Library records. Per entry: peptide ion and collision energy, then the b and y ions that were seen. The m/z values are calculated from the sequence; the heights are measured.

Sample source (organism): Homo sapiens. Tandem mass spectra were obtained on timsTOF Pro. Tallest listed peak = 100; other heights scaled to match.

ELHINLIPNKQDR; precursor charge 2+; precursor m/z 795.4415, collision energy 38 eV
380.193, 69 b(3)
418.204, 44 y(3)
493.277, 81 b(4)
607.320, 44 b(5)
720.404, 58 b(6)
757.395, 100 y(6)
833.488, 44 b(7)
870.479, 36 y(7)
983.563, 52 y(8)
1097.606, 31 y(9)
1210.690, 44 y(10)

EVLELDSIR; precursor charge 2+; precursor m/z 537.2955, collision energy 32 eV
288.203, 28 y(2)
342.202, 19 b(3)
375.235, 24 y(3)
471.245, 20 b(4)
490.262, 34 y(4)
603.346, 42 y(5)
699.356, 14 b(6)
732.389, 100 y(6)
845.473, 77 y(7)
944.541, 16 y(8)

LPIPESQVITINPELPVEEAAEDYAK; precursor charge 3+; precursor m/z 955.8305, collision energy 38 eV
496.240, 56 y(4)
611.285, 72 y(11)^2
625.283, 94 y(5)
667.827, 90 y(12)^2
696.320, 38 y(6)
780.875, 58 y(14)^2
837.896, 40 y(15)^2
864.483, 47 b(8)
896.400, 79 y(8)
977.567, 57 b(9)
1025.442, 73 y(9)
1191.698, 58 b(11)
1221.563, 100 y(11)
1305.741, 73 b(12)
1560.743, 36 y(14)

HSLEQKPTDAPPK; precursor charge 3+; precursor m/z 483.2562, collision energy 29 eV
225.098, 76 b(2)
244.166, 81 y(2)
338.182, 54 b(3)
341.218, 42 y(3)
412.255, 55 y(4)
467.225, 79 b(4)
518.757, 41 b(9)^2
527.282, 39 y(5)
554.275, 45 b(10)^2
595.283, 73 b(5)
628.330, 26 y(6)
655.851, 97 y(12)^2
723.378, 100 b(6)
725.383, 66 y(7)
1036.506, 52 b(9)

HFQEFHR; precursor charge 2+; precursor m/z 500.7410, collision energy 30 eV
285.135, 100 b(2)
312.178, 50 y(2)
459.246, 32 y(3)
542.236, 4 b(4)
588.289, 91 y(4)
689.304, 43 b(5)
716.347, 38 y(5)
826.363, 43 b(6)
863.416, 44 y(6)

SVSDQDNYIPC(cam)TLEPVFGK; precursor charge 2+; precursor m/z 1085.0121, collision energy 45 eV
547.324, 100 y(5)
676.366, 52 y(6)
746.295, 63 b(7)
890.498, 43 y(8)
909.358, 77 b(8)
1022.443, 35 b(9)
1147.582, 77 y(10)
1260.666, 78 y(11)

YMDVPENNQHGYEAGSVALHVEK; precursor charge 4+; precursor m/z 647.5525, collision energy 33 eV
295.111, 91 b(2)
375.224, 67 y(3)
410.138, 9 b(3)
509.206, 63 b(4)
512.283, 35 y(4)
643.267, 65 b(11)^2
696.404, 54 y(6)
882.504, 62 y(8)
926.950, 76 y(17)^2
939.526, 100 y(9)
1010.563, 9 y(10)
1039.998, 71 y(19)^2
1089.532, 71 y(20)^2
1139.605, 62 y(11)
1359.690, 28 y(13)

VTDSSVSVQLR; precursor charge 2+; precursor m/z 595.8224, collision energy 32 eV
316.150, 27 b(3)
416.262, 32 y(3)
490.214, 36 b(5)
515.330, 38 y(4)
602.362, 35 y(5)
676.315, 45 b(7)
701.430, 31 y(6)
788.462, 56 y(7)
875.495, 34 y(8)
903.442, 29 b(9)
990.521, 100 y(9)
1091.569, 22 y(10)

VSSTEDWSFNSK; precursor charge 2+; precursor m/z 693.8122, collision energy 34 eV
495.256, 100 y(4)
582.288, 85 y(5)
768.367, 56 y(6)
883.394, 47 y(7)
1012.437, 87 y(8)
1113.485, 38 y(9)
1200.517, 60 y(10)
1287.549, 60 y(11)

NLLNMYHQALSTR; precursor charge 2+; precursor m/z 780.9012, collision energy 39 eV
228.134, 100 b(2)
455.261, 73 b(4)
547.320, 59 y(5)
586.302, 32 b(5)
675.378, 83 y(6)
812.437, 25 y(7)
886.424, 6 b(7)
975.501, 96 y(8)
1106.541, 81 y(9)
1198.604, 16 b(10)
1220.584, 33 y(10)

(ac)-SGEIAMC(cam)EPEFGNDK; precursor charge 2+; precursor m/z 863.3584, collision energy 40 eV
316.114, 73 b(3)
376.183, 83 y(3)
429.198, 100 b(4)
433.204, 16 y(4)
500.235, 71 b(5)
580.273, 23 y(5)
709.315, 30 y(6)
806.368, 32 y(7)
920.349, 66 b(8)
935.411, 59 y(8)
1095.441, 41 y(9)
1226.482, 59 y(10)
1297.519, 45 y(11)